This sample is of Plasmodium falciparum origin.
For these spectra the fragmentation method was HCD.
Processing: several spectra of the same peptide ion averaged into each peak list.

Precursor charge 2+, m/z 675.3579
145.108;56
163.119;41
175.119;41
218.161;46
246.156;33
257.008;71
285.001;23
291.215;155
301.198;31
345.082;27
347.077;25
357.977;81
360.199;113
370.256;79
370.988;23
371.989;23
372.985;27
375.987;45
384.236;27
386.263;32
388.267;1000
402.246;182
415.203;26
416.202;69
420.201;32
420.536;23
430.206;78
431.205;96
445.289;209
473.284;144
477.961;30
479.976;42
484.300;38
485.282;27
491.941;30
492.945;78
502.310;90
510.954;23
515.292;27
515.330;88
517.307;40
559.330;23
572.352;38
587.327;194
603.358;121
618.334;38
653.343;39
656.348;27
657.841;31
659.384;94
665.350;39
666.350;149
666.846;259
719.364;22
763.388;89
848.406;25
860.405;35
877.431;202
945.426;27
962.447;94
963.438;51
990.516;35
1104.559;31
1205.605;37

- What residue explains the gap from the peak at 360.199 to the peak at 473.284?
  That is a gap of 113.085, so it matches leucine or isoleucine (L/I) (residue mass 113.084).

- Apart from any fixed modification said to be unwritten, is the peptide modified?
  Yes, specifically an iTRAQ 4-plex tag on the N-terminus, carbamidomethylation on C5 and an iTRAQ 4-plex tag on K9.

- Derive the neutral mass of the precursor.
  It comes to 1348.701 Da, via (m/z − 1.00728) × 2.

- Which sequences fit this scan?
  1) (+144.10)-TNINC(+57.02)TNPK(+144.10) (0.99)

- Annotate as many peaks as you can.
  * 291.215 = y1+
* 388.267 = y2+
* 502.310 = y3+
* 603.358 = y4+
* 763.388 = y5+
* 877.431 = y6+
* 990.516 = y7+
* 1104.559 = y8+
* 246.156 = b1+
* 360.199 = b2+
* 473.284 = b3+
* 587.327 = b4+
* 848.406 = b6+
* 962.447 = b7+
* 370.256 = y2-H2O+
* 484.300 = y3-H2O+
* 485.282 = y3-NH3+
* 860.405 = y6-NH3+
* 945.426 = b7-NH3+
* 218.161 = a1+
* 445.289 = a3+
* 559.330 = a4+
* 666.350 = parent-H2O++
* 666.846 = parent-NH3++
* 145.108 = intact tag
* 963.438 = b7+ 13C

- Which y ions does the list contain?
  y1, y2, y3, y4, y5, y6, y7 and y8.

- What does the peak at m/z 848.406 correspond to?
  Peak at m/z 848.406, assigned b6+: the first 6 residues (TNINCT), charge 1+.

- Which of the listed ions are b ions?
  b1, b2, b3, b4, b6 and b7.